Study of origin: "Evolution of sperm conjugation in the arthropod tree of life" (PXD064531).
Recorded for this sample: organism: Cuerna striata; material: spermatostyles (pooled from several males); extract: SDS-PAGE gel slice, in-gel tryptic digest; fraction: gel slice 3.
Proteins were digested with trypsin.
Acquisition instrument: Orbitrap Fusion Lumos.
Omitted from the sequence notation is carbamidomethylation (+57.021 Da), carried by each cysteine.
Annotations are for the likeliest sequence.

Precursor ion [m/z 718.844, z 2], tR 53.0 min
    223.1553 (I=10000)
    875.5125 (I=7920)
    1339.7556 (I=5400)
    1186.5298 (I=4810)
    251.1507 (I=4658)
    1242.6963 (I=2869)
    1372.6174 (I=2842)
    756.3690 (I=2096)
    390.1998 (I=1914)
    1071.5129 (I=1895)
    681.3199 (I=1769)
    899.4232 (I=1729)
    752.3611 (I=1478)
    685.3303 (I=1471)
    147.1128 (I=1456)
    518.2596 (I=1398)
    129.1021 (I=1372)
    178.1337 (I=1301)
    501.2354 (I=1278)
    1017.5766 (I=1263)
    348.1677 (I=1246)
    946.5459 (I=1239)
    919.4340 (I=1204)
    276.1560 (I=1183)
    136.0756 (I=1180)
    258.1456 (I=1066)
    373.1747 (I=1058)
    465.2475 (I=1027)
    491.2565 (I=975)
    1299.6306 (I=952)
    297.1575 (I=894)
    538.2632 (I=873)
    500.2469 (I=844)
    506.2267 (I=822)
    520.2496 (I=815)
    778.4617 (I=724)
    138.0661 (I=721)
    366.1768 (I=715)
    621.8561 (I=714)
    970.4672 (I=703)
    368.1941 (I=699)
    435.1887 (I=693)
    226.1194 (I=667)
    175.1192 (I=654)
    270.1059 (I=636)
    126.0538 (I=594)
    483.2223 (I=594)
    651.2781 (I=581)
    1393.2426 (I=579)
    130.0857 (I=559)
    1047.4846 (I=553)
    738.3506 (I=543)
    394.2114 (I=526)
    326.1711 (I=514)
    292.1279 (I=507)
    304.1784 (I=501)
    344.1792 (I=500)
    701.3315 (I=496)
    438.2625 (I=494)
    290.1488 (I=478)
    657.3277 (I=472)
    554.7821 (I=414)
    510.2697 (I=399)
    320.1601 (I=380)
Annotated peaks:
129.1021 y1-H2O
130.0857 y1-NH3
136.0756 Y immonium
147.1128 y1
223.1553 a2
251.1507 b2
258.1456 y2-H2O
276.1560 y2
290.1488 internal-AFA
292.1279 internal-YQ
320.1601 internal-TAF
348.1677 b3-H2O
366.1768 b3
373.1747 y3-NH3
390.1998 y3
435.1887 internal-DTAF
500.2469 y4-H2O
501.2354 y4-NH3
510.2697 a5
518.2596 y4
520.2496 b5-H2O
538.2632 b5
681.3199 y5
685.3303 b6
738.3506 b7-H2O
752.3611 y6
756.3690 b7
899.4232 y7
919.4340 b8
970.4672 y8
1047.4846 b9
1071.5129 y9
1186.5298 y10
1299.6306 y11
Suggested sequence: HIDTAFAYQNEK, 0.99
Mods: none; Theoretical neutral mass: 1435.6732 Da; Bonds covered: 11 of 11; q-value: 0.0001